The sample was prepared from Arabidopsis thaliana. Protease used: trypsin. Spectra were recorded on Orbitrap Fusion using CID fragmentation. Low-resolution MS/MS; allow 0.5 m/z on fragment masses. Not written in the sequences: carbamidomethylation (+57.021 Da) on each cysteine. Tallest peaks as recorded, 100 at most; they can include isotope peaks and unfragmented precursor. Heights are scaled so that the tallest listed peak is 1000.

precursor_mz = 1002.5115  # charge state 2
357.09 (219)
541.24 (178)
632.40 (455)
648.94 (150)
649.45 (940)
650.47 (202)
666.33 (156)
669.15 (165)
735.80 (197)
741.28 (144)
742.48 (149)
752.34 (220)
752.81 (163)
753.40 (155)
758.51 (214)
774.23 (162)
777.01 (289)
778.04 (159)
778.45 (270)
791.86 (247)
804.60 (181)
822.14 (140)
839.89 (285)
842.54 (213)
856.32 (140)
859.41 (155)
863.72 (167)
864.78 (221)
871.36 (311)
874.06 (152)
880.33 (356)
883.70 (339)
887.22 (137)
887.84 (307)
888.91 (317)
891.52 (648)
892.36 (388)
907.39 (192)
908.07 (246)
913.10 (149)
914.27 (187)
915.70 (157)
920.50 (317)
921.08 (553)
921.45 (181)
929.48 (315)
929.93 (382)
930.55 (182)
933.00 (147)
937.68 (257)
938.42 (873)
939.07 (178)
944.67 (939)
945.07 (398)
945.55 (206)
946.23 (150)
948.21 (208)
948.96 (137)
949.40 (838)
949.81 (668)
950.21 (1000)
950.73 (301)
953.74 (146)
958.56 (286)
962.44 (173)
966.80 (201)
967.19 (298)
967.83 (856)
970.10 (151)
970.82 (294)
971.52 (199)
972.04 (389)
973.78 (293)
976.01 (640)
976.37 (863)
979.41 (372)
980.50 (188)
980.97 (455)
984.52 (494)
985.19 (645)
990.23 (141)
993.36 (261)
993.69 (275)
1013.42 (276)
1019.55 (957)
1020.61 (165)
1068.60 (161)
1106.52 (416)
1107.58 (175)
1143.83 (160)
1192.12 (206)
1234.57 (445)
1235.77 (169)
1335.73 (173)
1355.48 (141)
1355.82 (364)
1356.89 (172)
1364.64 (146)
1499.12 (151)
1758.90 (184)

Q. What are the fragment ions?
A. 632.40: b5-NH3; 649.45: b5; 650.47: b5 13C; 752.34: y6-H2O; 778.45: b6; 891.52: b7; 892.36: b7 13C; 929.48: b15++; 993.69: precursor-H2O++; 1019.55: b8; 1020.61: b8 13C; 1106.52: b9; 1107.58: b9 13C; 1234.57: b10; 1335.73: b11; 1355.82: y11; 1356.89: y11 13C; 1758.90: b14

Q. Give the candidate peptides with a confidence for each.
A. RLTYDEIQSKTYMEVK [99%]

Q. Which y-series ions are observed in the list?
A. y11.

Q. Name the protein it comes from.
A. Oxygen-evolving enhancer protein 1-1, chloroplastic (PSBO1, P23321), residues 91 to 106; it is shared, with other genes numbering 5.

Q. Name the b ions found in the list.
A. b5, b6, b7, b8, b9, b10, b11, b14 and b15.

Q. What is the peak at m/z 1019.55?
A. The identity of the m/z 1019.55 peak is b8: the first 8 residues (RLTYDEIQ), charge 1+.